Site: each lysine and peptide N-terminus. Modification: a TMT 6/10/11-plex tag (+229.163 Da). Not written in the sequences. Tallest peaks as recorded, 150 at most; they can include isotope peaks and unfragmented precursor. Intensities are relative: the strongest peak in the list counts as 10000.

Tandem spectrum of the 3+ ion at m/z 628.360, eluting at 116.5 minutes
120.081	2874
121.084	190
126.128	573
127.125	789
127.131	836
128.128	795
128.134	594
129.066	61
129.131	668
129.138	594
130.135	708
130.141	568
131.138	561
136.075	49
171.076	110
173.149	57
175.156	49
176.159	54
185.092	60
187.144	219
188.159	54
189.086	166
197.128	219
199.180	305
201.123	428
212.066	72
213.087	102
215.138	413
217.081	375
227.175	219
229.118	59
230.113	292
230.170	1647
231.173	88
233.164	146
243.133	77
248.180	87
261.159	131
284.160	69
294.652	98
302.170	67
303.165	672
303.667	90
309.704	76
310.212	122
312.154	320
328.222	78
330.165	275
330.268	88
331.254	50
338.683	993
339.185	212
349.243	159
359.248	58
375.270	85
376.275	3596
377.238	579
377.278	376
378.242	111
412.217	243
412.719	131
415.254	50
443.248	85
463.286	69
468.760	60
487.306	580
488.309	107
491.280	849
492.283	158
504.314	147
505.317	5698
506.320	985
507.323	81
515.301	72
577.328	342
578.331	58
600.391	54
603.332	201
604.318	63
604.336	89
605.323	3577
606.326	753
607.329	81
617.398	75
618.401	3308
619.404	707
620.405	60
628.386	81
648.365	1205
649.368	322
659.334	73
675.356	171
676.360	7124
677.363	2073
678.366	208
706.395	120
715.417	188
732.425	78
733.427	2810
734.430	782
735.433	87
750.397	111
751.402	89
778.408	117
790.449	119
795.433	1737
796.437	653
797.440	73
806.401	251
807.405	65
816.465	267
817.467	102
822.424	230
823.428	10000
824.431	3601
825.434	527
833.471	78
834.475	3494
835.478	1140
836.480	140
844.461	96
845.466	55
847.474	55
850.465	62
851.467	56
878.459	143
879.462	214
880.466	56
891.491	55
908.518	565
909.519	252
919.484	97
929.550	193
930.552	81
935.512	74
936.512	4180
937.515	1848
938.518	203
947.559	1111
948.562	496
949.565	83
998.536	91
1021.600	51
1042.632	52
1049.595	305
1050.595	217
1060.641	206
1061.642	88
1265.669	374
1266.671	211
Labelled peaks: 823.428 is b5, 676.360 is b4, 505.317 is y2, 936.512 is b6, 824.431 is b5+i, 376.275 is y1, 605.323 is b3, 834.475 is y5, 618.401 is y3, 120.081 is F immonium, 733.427 is y4, 677.363 is b4+i, 937.515 is b6+i, 795.433 is a5, 230.170 is intact tag, 648.365 is a4, 835.478 is y5+i, 947.559 is y6, 506.320 is y2+i, 491.280 is b2, 127.131 is reporter, 128.128 is reporter, 127.125 is reporter, 734.430 is y4+i, 606.326 is b3+i, 130.135 is reporter, 619.404 is y3+i, 129.131 is reporter, 796.437 is a5+i, 129.138 is reporter, 128.134 is reporter, 487.306 is y2-H2O, 377.238 is b1, 126.128 is reporter, 130.141 is reporter, 908.518 is a6, 131.138 is reporter, 825.434 is b5+2i, 948.562 is y6+i, 201.123 is int(DI-CO), 215.138 is int(IT), 377.278 is y1+i, 217.081 is int(TD), 1265.669 is b9, 577.328 is a3, 649.368 is a4+i, 312.154 is int(ITD-H2O), 1049.595 is b7, 199.180 is int(II-CO), 330.165 is int(ITD), 816.465 is y5-H2O, 909.519 is a6+i, 806.401 is b5-NH3, 187.144 is int(IT-CO), 227.175 is int(II), 197.128 is int(IT-H2O), 1050.595 is b7+i, 1266.671 is b9+i, 678.366 is b4+2i, 1060.641 is y7, 938.518 is b6+2i, 929.550 is y6-H2O, 121.084 is F immonium+i, 715.417 is y4-H2O, 189.086 is int(TD-CO), 349.243 is a1, 492.283 is b2+i, 233.164 is int(FI-CO), 836.480 is y5+2i, 261.159 is int(FI), 310.212 is int(IIT-H2O), 378.242 is b1+i, 488.309 is y2-H2O+i, 817.467 is y5-H2O+i, 919.484 is b6-NH3, 231.173 is intact tag+i, 1061.642 is y7+i, 735.433 is y4+2i, 443.248 is int(IITD), 949.565 is y6+2i, 930.552 is y6-H2O+i, 607.329 is b3+2i, 507.323 is y2+2i, 328.222 is int(IIT), 243.133 is int(IE), 309.704 is y3^2, 797.440 is a5+2i, 659.334 is b4-NH3, 463.286 is a2, 807.405 is b5-NH3+i, 620.405 is y3+2i, 229.118 is int(DI), 578.331 is a3+i, 359.248 is y1-NH3, 600.391 is y3-H2O, 1042.632 is y7-H2O, 1021.600 is a7
Proposed sequence: FNNAFIITDIEK
Confidence: very strong
Chemical formula: C82[13C]8H141N17[15N]2O24; Monoisotopic mass: 1882.0606 Da; Share of listed intensity explained: 93%; Cleavages seen: 11 of 11; Organism: Drosophila melanogaster; Observed mass: 1882.058 Da

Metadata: Organism: Drosophila melanogaster. Conditions of this sample: run type: fraction series; strain: w1118; material: thorax (skeletal muscle), male; mixed conditions: age 1 week and 8 weeks; fraction: 3. Enzyme: trypsin. Measured on Orbitrap Fusion (HCD).